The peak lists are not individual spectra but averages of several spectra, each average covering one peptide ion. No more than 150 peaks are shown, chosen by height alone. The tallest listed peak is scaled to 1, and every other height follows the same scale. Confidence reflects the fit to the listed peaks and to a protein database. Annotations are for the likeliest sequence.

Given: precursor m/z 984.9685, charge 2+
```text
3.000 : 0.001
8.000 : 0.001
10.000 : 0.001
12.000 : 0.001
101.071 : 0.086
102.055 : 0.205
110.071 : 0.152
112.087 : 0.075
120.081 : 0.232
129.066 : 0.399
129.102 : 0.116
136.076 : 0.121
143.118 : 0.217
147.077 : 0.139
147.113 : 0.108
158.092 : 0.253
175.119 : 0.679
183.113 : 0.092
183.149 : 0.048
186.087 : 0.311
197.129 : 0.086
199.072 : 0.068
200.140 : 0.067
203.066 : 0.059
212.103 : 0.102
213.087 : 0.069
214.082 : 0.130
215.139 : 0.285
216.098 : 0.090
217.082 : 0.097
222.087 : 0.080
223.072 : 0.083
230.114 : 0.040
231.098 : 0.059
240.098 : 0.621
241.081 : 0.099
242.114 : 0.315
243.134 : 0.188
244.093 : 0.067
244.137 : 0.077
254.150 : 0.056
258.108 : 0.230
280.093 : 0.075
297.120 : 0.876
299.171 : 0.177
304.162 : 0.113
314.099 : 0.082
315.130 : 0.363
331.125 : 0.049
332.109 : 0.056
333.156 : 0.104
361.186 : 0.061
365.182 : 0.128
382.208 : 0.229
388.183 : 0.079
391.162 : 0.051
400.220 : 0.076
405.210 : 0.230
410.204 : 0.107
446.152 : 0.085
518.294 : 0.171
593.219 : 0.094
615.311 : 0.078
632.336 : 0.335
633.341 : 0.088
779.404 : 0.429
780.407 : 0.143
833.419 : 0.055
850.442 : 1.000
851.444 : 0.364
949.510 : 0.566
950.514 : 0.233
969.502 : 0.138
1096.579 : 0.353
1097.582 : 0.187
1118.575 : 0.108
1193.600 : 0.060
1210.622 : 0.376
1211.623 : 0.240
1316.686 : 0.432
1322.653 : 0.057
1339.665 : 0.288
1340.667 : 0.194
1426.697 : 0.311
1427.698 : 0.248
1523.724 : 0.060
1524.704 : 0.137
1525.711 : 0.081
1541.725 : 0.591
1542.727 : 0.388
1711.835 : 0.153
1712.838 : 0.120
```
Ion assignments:
* 850.442 = y7
* 297.120 = b3-H2O
* 175.119 = y1
* 240.098 = b2-H2O
* 1541.725 = y13
* 949.510 = y8
* 779.404 = y6
* 1542.727 = y13+i
* 1210.622 = y10
* 851.444 = y7+i
* 315.130 = b3
* 1096.579 = y9
* 632.336 = y5
* 186.087 = internal QG
* 1426.697 = y12
* 1339.665 = y11
* 215.139 = internal LT
* 158.092 = y1-NH3
* 1427.698 = y12+i
* 1211.623 = y10+i
* 950.514 = y8+i
* 120.081 = F immonium
* 405.210 = y3
* 258.108 = b2
* 102.055 = a1
* 1340.667 = y11+i
* 1097.582 = y9+i
* 299.171 = internal QGL
* 518.294 = y4
* 1711.835 = y15
* 780.407 = y6+i
* 1524.704 = y13-NH3
* 1712.838 = y15+i
* 304.162 = y2
* 410.204 = b4-H2O
* 333.156 = internal AFN
* 241.081 = b2-NH3
* 217.082 = internal SE
* 216.098 = internal EN-CO
* 633.341 = y5+i
* 197.129 = internal LT-H2O
* 101.071 = Q immonium
* 446.152 = internal N(deam)SEN
* 314.099 = internal N(deam)SE-H2O
* 1525.711 = y13-NH3+i
* 388.183 = y3-NH3
* 615.311 = y5-NH3
* 112.087 = R-NH3 immonium
* 213.087 = internal TE-H2O
* 199.072 = internal SE-H2O
* 244.093 = internal EN
* 361.186 = internal NFV
* 1523.724 = y13-H2O
* 1193.600 = y10-NH3
* 203.066 = internal N(deam)S
* 231.098 = internal TE
* 332.109 = internal N(deam)SE
* 833.419 = y7-NH3
* 391.162 = internal ENF
* 331.125 = internal SEN
* 230.114 = a2
Interpretation: EQGLN(deam)SENFVAFNLTER, near certain
Monoisotopic mass: 1967.9225 Da; Explained intensity: 78%; Bonds covered: 15 of 16; From protein: Phosphoenolpyruvate carboxykinase (ATP) (pckA, P22259); Location: 182-198; Organism: Escherichia coli; Order not shown by the fragments: E1-Q2

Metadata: Species of origin: Escherichia coli. MS/MS fragmentation: HCD.